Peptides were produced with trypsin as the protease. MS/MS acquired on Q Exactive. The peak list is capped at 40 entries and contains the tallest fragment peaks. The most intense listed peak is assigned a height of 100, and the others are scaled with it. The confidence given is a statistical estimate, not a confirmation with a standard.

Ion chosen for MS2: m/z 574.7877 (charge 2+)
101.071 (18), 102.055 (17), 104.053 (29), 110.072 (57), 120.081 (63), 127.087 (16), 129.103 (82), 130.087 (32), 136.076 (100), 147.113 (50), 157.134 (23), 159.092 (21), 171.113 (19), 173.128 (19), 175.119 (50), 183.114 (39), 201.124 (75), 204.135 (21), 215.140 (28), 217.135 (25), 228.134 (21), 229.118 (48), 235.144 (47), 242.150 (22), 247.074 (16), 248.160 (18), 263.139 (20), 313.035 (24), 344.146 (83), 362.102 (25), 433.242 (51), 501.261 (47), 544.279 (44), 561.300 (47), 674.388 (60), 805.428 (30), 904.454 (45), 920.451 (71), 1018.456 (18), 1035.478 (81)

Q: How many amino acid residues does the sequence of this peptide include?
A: The peptide is 10 residues long.

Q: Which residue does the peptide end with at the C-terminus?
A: Lysine [K].

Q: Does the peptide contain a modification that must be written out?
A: No modification to report.

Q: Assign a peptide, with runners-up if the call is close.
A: IDDMLQNATK
Assignment confidence: 0.99
Could also be: none found

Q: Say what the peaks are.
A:
- 101.071: Imm-Q
- 104.053: Imm-M
- 129.103: y1-H2O
- 130.087: y1-NH3
- 147.113: y1
- 201.124: a2
- 229.118: b2
- 242.150: int. LQ
- 247.074: int. DM
- 248.160: y2
- 344.146: b3
- 362.102: int. DDM
- 433.242: y4
- 544.279: y5-NH3
- 561.300: y5
- 674.388: y6
- 805.428: y7
- 920.451: y8
- 1018.456: y9-NH3
- 1035.478: y9

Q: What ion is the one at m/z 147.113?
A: The ion y1 accounts for m/z 147.113: the last residue (K), charge 1+.

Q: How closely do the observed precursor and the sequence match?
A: Error +5.7 ppm vs. calculated m/z 574.7844.

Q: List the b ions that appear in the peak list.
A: b2 and b3.

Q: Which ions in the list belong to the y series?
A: y1, y2, y4, y5, y6, y7, y8 and y9.